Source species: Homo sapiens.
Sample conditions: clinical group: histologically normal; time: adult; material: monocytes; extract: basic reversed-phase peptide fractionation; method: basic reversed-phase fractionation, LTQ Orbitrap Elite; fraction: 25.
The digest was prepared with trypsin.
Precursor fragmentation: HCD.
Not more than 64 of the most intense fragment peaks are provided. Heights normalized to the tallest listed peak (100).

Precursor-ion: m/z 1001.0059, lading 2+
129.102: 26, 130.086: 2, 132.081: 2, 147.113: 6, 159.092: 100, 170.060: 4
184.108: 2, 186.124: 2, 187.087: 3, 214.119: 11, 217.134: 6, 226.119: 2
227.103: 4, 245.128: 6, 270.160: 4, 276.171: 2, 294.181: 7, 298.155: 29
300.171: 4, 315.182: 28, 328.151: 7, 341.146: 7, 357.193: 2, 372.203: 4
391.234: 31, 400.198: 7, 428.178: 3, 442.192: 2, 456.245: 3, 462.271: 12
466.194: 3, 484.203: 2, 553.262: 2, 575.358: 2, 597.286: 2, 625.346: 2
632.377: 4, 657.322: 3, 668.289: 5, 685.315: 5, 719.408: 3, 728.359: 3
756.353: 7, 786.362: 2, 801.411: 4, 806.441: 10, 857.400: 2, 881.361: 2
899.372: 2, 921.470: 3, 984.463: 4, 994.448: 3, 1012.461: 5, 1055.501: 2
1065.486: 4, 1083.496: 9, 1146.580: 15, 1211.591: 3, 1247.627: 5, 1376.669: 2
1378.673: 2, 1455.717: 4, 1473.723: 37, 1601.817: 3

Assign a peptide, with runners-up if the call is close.
[Carbamyl]-GIWKPETPQDSSGLAPFK (prob. 99%)

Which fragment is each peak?
y1-H2O at 129.102; y1-NH3 at 130.086; y1 at 147.113; imm. W at 159.092; a2 at 186.124; b2 at 214.119; internal PF-CO at 217.134; internal PQ at 226.119; internal PE at 227.103; internal PF at 245.128; y2-H2O at 276.171; y2 at 294.181; internal IW at 300.171; internal WK at 315.182; internal PET at 328.151; internal PQD at 341.146; a3 at 372.203; y3 at 391.234; b3 at 400.198; internal PQDS at 428.178; internal TPQD at 442.192; internal KPET at 456.245; y4 at 462.271; internal PETPQ at 553.262; y5 at 575.358; b5 at 625.346; y6 at 632.377; internal PETPQD at 668.289; y7 at 719.408; y14-H2O++ at 728.359; y15++ at 801.411; y8 at 806.441; y9 at 921.470; y11 at 1146.580; y12 at 1247.627; y13 at 1376.669; y14-H2O at 1455.717; y14 at 1473.723; y15 at 1601.817